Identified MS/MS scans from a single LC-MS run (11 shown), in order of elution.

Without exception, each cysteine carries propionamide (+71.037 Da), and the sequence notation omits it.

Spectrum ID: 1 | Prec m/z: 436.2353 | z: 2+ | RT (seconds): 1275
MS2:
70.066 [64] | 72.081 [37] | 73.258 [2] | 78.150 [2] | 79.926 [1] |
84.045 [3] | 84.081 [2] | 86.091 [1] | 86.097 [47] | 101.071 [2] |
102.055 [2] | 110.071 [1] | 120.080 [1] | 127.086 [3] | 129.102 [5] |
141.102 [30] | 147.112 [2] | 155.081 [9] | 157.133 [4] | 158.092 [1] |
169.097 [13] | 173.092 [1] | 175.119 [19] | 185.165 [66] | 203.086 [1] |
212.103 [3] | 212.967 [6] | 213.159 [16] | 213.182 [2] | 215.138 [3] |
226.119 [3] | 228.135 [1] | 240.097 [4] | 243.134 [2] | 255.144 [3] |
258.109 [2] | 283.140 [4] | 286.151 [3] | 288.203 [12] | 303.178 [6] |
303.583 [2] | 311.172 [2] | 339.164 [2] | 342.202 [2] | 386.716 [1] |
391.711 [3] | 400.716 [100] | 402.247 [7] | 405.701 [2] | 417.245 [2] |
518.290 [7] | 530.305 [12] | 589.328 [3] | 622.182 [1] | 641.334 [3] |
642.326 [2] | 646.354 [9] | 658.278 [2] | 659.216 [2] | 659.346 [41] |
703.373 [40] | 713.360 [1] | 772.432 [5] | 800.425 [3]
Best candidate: APGGATELR (confidence 0.99)
Fragment assignments: 70.07 [imm. P] | 84.05 [imm. E-H2O] | 86.10 [imm. L/I] | 102.06 [imm. E] | 127.09 [internal PG-CO] | 141.10 [a2] | 155.08 [internal PG] | 158.09 [y1-NH3] | 169.10 [b2] | 173.09 [internal AT] | 175.12 [y1] | 212.10 [internal PGG] | 215.14 [internal EL-CO] | 226.12 [b3] | 243.13 [internal EL] | 255.14 [a4] | 283.14 [b4] | 288.20 [y2] | 391.71 [y8-H2O^2] | 400.72 [y8^2] | 417.25 [y3] | 518.29 [y4] | 589.33 [y5] | 646.35 [y6] | 703.37 [y7] | 800.43 [y8]

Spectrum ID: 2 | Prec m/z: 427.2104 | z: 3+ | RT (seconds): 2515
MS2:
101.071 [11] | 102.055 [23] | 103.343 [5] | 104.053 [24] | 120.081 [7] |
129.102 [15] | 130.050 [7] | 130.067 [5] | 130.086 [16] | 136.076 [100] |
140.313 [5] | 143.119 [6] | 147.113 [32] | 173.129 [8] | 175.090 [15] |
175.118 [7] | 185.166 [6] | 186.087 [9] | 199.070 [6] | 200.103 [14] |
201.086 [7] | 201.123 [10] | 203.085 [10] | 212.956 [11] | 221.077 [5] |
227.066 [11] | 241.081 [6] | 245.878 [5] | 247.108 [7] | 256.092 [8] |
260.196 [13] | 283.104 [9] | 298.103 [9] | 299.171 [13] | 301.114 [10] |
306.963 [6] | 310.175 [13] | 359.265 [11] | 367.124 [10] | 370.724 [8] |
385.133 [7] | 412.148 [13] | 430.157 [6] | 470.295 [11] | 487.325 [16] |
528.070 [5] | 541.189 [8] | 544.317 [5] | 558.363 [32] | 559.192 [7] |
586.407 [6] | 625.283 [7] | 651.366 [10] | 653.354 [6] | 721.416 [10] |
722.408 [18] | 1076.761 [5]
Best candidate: EDGQEYAQVIK (confidence 0.99)
Fragment assignments: 101.07 [imm. Q] | 102.06 [a1] | 129.10 [y1-H2O] | 130.09 [y1-NH3] | 136.08 [imm. Y] | 147.11 [y1] | 186.09 [internal GQ] | 200.10 [internal AQ] | 227.07 [b2-H2O] | 260.20 [y2] | 299.17 [internal AQV] | 301.11 [internal DGQ] | 359.27 [y3] | 412.15 [b4-H2O] | 430.16 [b4] | 470.30 [y4-NH3] | 487.33 [y4] | 541.19 [b5-H2O] | 558.36 [y5] | 559.19 [b5] | 721.42 [y6]

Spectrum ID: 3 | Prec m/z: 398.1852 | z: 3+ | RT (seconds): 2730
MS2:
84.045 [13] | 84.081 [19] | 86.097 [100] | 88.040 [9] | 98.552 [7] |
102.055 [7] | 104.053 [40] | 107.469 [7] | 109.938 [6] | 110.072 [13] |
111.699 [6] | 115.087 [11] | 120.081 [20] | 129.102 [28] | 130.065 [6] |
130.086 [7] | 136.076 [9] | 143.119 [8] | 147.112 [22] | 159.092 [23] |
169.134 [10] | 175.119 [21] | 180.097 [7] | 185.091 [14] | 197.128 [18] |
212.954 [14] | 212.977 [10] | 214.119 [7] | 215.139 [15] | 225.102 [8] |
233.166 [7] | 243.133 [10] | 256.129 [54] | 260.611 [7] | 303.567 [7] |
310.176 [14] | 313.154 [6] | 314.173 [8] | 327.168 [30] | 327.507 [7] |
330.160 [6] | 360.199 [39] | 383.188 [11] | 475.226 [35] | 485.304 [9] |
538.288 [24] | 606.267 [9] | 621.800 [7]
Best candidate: IESAWMDGQR (confidence 0.99)
Fragment assignments: 84.05 [imm. E-H2O] | 86.10 [imm. L/I] | 88.04 [imm. D] | 102.06 [imm. E] | 104.05 [imm. M] | 159.09 [imm. W] | 175.12 [y1] | 215.14 [a2] | 243.13 [b2] | 360.20 [y3] | 383.19 [b4-H2O] | 475.23 [y4] | 606.27 [y5]

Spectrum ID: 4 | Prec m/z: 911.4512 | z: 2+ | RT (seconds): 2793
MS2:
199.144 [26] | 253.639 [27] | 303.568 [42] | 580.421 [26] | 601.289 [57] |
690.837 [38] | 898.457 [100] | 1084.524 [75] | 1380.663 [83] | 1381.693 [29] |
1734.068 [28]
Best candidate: VVGADPAQGEPSLPAEER (confidence 0.90)
Fragment assignments: 199.14 [b2] | 601.29 [y5] | 690.84 [y13^2] | 898.46 [y8] | 1084.52 [y10] | 1380.66 [y13]

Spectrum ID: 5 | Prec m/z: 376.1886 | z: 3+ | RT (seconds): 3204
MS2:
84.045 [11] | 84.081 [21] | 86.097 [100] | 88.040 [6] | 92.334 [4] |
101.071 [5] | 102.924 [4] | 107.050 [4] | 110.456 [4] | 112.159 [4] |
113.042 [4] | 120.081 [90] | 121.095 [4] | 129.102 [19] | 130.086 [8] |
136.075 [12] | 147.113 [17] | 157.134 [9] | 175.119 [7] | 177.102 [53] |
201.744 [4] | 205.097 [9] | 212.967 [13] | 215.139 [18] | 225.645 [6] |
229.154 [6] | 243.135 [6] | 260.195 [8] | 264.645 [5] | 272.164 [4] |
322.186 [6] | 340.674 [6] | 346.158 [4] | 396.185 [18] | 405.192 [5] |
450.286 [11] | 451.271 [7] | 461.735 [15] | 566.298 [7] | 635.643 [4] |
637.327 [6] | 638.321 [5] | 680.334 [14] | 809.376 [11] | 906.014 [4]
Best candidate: GFLEDDFRK (confidence 0.99)
Fragment assignments: 84.05 [imm. E-H2O] | 84.08 [imm. K-NH3] | 86.10 [imm. L/I] | 88.04 [imm. D] | 120.08 [imm. F] | 129.10 [y1-H2O] | 130.09 [y1-NH3] | 147.11 [y1] | 177.10 [a2] | 205.10 [b2] | 215.14 [internal LE-CO] | 225.65 [y3^2] | 243.14 [internal LE] | 340.67 [y5^2] | 396.19 [y6-H2O^2] | 405.19 [y6^2] | 450.29 [y3] | 461.74 [y7^2] | 680.33 [y5] | 809.38 [y6]

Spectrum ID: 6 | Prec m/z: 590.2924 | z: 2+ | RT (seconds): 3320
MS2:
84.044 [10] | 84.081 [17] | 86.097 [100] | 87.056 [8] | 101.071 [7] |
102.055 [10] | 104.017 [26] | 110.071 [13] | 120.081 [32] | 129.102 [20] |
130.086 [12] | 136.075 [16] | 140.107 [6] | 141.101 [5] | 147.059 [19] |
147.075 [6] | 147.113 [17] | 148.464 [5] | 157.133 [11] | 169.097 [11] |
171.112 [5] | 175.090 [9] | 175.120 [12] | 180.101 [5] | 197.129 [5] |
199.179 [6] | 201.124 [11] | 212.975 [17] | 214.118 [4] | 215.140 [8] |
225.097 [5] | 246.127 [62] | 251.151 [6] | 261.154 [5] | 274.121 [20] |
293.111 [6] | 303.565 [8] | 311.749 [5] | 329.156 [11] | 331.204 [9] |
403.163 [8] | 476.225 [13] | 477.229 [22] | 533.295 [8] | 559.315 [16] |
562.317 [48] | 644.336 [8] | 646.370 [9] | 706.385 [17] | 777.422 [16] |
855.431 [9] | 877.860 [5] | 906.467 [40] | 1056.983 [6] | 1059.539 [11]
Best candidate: CVEAFVEVGR (confidence 0.99)
Fragment assignments: 84.04 [imm. E-H2O] | 102.06 [imm. E] | 120.08 [imm. F] | 147.06 [a1] | 175.12 [y1] | 246.13 [a2] | 274.12 [b2] | 331.20 [y3] | 403.16 [b3] | 559.32 [y5] | 706.39 [y6] | 777.42 [y7] | 906.47 [y8]

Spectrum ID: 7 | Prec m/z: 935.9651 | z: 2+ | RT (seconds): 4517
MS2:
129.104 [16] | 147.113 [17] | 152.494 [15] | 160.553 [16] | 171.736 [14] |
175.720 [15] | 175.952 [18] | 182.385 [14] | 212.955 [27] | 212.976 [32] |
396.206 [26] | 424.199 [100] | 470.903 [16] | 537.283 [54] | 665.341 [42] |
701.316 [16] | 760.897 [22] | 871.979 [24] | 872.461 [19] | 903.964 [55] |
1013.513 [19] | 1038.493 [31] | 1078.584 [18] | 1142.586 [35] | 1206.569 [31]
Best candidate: [+42.0106]-MLHLQGPQM[+15.9949]LQM[+15.9949]LEK (confidence 0.90)
Fragment assignments: 147.11 [y1] | 396.21 [a3] | 424.20 [b3] | 537.28 [b4] | 665.34 [b5] | 903.96 [p-CH4SO^2] | 1142.59 [y10-CH4SO] | 1206.57 [y10]

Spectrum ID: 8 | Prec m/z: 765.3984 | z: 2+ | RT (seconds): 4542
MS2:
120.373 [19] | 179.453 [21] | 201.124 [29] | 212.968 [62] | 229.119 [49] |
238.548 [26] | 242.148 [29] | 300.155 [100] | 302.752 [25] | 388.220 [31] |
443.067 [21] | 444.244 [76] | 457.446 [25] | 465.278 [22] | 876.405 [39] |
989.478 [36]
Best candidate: DLAIQLGM[+15.9949]LDPAEK (confidence 0.90)
Fragment assignments: 201.12 [a2] | 229.12 [b2] | 242.15 [internal IQ] | 300.16 [b3] | 444.24 [y4] | 876.41 [y8] | 989.48 [y9]

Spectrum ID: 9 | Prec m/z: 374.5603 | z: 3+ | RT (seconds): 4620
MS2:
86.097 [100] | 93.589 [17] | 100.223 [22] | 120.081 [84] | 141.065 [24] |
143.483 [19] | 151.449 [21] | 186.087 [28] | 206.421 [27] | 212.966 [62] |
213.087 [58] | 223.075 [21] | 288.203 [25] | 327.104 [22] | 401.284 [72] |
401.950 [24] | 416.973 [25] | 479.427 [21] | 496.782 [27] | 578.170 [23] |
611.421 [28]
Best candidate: ANPDLPILIR (confidence 0.90)
Fragment assignments: 86.10 [imm. L/I] | 186.09 [b2] | 288.20 [y2] | 401.28 [y3] | 611.42 [y5]

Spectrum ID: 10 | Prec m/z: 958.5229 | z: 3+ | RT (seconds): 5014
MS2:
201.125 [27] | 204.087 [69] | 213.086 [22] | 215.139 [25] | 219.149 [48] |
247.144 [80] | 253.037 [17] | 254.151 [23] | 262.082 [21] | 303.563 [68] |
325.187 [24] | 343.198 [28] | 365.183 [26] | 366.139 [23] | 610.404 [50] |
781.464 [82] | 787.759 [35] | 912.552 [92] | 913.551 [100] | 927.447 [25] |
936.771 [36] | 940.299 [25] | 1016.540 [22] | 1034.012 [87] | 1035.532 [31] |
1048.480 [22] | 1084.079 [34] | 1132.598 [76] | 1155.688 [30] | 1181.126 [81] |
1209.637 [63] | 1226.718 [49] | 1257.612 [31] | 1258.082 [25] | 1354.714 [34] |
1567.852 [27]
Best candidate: LTAGLGPPPPDGDLGPDAAGPLLPGRPQVK (confidence 0.90)
Fragment assignments: 215.14 [b2] | 325.19 [b4-H2O] | 343.20 [b4] | 781.46 [y7] | 1016.54 [b11] | 1035.53 [y21^2] | 1084.08 [y22^2] | 1132.60 [y23^2] | 1181.13 [y24^2] | 1209.64 [y25^2]

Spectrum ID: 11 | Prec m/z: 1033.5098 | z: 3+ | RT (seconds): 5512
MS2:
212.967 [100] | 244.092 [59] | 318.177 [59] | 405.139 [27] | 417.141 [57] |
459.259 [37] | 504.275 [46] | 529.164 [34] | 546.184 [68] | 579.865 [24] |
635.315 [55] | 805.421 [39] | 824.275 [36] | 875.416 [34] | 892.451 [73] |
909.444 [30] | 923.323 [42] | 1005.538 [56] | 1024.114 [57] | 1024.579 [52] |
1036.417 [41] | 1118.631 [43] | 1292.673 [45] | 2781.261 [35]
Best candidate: [+42.0106]-MNEEYDVIVLGTGLTECILSGIMSVNGK (confidence 0.90)
Fragment assignments: 244.09 [internal NE] | 318.18 [y3] | 405.14 [internal TEC] | 417.14 [b3] | 504.28 [y5] | 529.16 [b4-NH3] | 546.18 [b4] | 635.32 [y6] | 805.42 [y8] | 824.28 [b6] | 875.42 [y9-NH3] | 892.45 [y9] | 1005.54 [y10] | 1036.42 [b8] | 1118.63 [y11] | 1292.67 [y12]

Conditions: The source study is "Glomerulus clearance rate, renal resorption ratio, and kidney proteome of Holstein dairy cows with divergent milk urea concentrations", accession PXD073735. Sample species: Bos taurus. Sample details: strain: German Holstein; material: kidney cortex and medulla; medium: total mixed ration, 15% crude protein. Digestion enzyme: trypsin. Source instrument: Q Exactive HF.